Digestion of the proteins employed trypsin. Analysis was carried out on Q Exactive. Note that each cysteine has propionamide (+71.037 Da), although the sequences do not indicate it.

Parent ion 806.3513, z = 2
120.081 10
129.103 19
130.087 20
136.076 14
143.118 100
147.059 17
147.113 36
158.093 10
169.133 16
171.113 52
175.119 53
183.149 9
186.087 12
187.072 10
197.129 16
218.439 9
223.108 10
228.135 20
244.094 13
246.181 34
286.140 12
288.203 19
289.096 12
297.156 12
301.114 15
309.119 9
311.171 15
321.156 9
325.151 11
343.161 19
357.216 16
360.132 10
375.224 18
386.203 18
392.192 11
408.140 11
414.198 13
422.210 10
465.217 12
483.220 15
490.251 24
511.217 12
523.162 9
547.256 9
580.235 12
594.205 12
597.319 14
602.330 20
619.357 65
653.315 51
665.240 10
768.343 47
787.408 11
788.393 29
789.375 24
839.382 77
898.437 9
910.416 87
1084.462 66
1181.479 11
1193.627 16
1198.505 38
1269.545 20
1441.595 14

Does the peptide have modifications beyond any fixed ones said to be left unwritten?
No, there is none to report.

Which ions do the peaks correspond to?
147.113 = y1, 246.181 = y2, 375.224 = y3, 490.251 = y4, 653.315 = y5, 768.343 = y6, 839.382 = y7, 910.416 = y8, 1084.462 = y9, 1198.505 = y10, 1269.545 = y11, 1441.595 = y13, 171.113 = b2, 228.135 = b3, 343.161 = b4, 414.198 = b5, 129.103 = y1-H2O, 130.087 = y1-NH3, 357.216 = y3-H2O, 1181.479 = y10-NH3, 325.151 = b4-H2O, 511.217 = b6-NH3, 143.118 = a2, 386.203 = a5, 158.093 = internal AN-CO, 186.087 = internal AN, 187.072 = internal DA, 244.094 = internal GDA, 286.140 = internal LGD, 289.096 = internal NC, 301.114 = internal DAN, 360.132 = internal ANC, 408.140 = internal YDE, 136.076 = imm. Y

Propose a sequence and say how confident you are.
GLGDANCAADYDEVK
P(correct): 0.99
Also possible: n/a

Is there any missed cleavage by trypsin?
Missed cleavages: none.

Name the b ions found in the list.
b2, b3, b4 and b5.

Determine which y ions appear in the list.
y1, y2, y3, y4, y5, y6, y7, y8, y9, y10, y11 and y13.

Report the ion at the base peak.
At m/z 143.118: a2, corresponding to the first 2 residues (GL), charge 1+, minus CO.